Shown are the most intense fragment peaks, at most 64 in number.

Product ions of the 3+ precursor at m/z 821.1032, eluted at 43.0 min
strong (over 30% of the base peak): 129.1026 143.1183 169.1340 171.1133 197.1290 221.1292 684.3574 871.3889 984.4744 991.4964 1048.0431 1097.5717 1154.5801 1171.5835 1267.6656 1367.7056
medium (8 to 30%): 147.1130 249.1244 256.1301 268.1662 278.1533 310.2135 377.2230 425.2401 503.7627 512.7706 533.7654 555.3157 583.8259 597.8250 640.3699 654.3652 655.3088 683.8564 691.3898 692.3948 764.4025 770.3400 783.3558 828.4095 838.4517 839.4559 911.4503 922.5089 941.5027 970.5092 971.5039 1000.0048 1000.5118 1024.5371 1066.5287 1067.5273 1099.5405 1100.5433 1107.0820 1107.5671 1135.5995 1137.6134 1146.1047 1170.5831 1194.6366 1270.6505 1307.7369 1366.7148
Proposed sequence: VAPVIDENDKLIGIITDYDVMK
Confidence: 99%
Other candidates: none found
Calculated monoisotopic mass: 2460.2822 Da
Intensity explained: 44%
Backbone bonds with an ion: 13 of 21
From protein: CBS domain-containing protein (MMP1016, Q6LYH5)
Neutral mass: 2460.288 Da
Order not shown by the fragments: V1-A2, D6-L11, G13-I14, Y18-D19
Annotated peaks:
129.1026 → y1-H2O
143.1183 → a2
147.1130 → y1
171.1133 → b2
268.1662 → b3
278.1533 → y2
310.2135 → internal-PVI
377.2230 → y3
425.2401 → internal-PVID
597.8250 → b11²⁺
654.3652 → b12²⁺
655.3088 → y5
764.4025 → y20³⁺
770.3400 → y6
871.3889 → y7
984.4744 → y8
991.4964 → y17²⁺
1048.0431 → y18²⁺
1146.1047 → y20²⁺
1154.5801 → y10
1194.6366 → b11
1267.6656 → y11
1307.7369 → b12

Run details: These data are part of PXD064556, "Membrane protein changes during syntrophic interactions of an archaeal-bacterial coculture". The study covers Nitratidesulfovibrio vulgaris str. Hildenborough and Methanococcus maripaludis S2. Conditions of this sample: treatment: monoculture; material: whole cells; medium: CCMA medium, anaerobic, 37 °C; time: stationary phase. Digestion protease: trypsin. For these measurements the instrument was Orbitrap Exploris 480 and fragmentation was done by HCD.